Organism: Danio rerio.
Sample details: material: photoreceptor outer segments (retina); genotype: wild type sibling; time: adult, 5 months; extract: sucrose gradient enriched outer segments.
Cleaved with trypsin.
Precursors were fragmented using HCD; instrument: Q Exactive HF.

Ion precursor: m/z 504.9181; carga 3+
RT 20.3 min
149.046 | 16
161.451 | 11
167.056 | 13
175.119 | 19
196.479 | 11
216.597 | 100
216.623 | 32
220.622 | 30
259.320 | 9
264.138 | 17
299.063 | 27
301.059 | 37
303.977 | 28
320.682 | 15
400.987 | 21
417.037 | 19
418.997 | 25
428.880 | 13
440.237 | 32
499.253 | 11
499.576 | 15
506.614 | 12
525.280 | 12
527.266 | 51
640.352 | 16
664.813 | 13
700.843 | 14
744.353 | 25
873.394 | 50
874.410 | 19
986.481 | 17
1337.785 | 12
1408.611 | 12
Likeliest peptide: LDRETEELSHQR
Probability: 0.90
Modifications: none | Elemental formula: C61H101N21O24 | Matched intensity: 38% | Backbone bonds with an ion: 6 of 11 | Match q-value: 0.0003 | Protein match: Endothelial differentiation-related factor 1 homolog (edf1, Q6PBY3) | Position in protein: 60-71 | Residues the ladder does not order: L1-D2, R3-E6, H10-Q11
Assignments: 175.119 -> y(1), 440.237 -> y(3), 220.622 -> y(3)^2, 527.266 -> y(4), 264.138 -> y(4)^2, 640.352 -> y(5), 320.682 -> y(5)^2, 428.880 -> y(10)^3, 744.353 -> b(6), 873.394 -> b(7), 986.481 -> b(8)